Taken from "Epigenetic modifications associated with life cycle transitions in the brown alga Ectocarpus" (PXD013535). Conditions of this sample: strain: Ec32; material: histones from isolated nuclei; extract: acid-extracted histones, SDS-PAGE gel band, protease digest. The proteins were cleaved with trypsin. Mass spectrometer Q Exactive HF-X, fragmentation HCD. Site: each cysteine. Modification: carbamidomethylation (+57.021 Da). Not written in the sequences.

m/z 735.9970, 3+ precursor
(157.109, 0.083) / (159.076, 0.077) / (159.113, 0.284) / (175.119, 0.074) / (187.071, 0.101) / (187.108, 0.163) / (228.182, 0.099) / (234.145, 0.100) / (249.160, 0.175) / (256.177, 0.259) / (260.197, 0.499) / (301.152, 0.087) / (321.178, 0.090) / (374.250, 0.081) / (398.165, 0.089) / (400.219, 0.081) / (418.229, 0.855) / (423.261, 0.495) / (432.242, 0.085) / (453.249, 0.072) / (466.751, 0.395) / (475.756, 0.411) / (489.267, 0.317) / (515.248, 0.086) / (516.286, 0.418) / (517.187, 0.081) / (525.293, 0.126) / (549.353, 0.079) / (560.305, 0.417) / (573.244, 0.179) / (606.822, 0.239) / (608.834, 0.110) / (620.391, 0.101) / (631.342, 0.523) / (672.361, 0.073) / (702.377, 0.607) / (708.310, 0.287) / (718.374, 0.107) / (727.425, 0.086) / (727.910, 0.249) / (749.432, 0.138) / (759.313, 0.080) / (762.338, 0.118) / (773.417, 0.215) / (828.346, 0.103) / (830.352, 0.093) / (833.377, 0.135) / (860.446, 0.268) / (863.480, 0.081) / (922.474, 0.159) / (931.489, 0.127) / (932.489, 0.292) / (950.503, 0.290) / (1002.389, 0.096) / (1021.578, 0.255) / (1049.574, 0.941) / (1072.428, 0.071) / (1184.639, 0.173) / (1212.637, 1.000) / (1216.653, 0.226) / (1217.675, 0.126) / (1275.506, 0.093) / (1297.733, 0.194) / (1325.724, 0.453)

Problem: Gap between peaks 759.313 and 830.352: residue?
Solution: They sit 71.039 apart, and that matches alanine (A) (residue mass 71.037).

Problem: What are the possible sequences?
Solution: SVGGDVDEAGDSGEASAAAAAPSSK 0.99

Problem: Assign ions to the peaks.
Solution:
a2	159.113
b2	187.108
y2	234.145
b4	301.152
y3	321.178
b5-H2O	398.165
y4-H2O	400.219
y4	418.229
y5	489.267
b6	515.248
y6	560.305
y7	631.342
y8	702.377
b8	759.313
y9	773.417
b9	830.352
y10	860.446
y11	931.489
b14	1275.506
Another precursor seems to contribute: RVPPVAENSVYIK (2+, m/z 736.42): b2 256.177, y2 260.197, y3 423.261, b5 549.353, b6 620.391, b7 749.432, b9 950.503, b10 1049.574, b11 1212.637, y11 1216.653, b12 1325.724